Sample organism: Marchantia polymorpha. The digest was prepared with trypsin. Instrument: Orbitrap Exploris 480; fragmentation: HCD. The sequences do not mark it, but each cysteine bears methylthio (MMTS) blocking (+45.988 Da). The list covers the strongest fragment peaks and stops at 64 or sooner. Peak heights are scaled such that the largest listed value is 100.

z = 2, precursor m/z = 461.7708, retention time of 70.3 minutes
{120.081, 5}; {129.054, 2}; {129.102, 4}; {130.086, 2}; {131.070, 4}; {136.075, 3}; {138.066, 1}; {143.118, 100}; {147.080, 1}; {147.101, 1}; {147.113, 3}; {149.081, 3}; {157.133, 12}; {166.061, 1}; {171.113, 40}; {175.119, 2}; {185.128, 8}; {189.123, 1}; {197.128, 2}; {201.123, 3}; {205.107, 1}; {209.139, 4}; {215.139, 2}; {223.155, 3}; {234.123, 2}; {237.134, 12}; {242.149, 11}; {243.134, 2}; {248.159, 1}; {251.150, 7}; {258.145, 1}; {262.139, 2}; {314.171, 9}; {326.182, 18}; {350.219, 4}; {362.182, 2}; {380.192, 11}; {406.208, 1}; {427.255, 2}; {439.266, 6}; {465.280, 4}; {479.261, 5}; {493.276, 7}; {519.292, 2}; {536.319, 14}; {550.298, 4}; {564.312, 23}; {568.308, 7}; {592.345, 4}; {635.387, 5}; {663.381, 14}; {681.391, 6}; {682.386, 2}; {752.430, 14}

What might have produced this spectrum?
AVALELHVA
Confidence: almost certain
Other possibilities: none in contention

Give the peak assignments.
a2 at 143.118, internal AL-CO at 157.133, b2 at 171.113, internal AL at 185.128, y2 at 189.123, internal HV-CO at 209.139, internal LE-CO at 215.139, internal LH-CO at 223.155, internal HV at 237.134, b3 at 242.149, internal LE at 243.134, internal LH at 251.150, internal ALE at 314.171, y3 at 326.182, internal LHV at 350.219, internal ELH-H2O at 362.182, internal ELH at 380.192, internal ALEL at 427.255, y4 at 439.266, internal ELHV at 479.261, internal LELH at 493.276, y5-H2O at 550.298, y5 at 568.308, y6-H2O at 663.381, y6 at 681.391, y7 at 752.430

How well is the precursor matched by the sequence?
Calculated m/z 461.7715 implies an error of -1.4 ppm.

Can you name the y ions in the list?
y2, y3, y4, y5, y6 and y7.

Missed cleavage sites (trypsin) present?
The peptide contains none.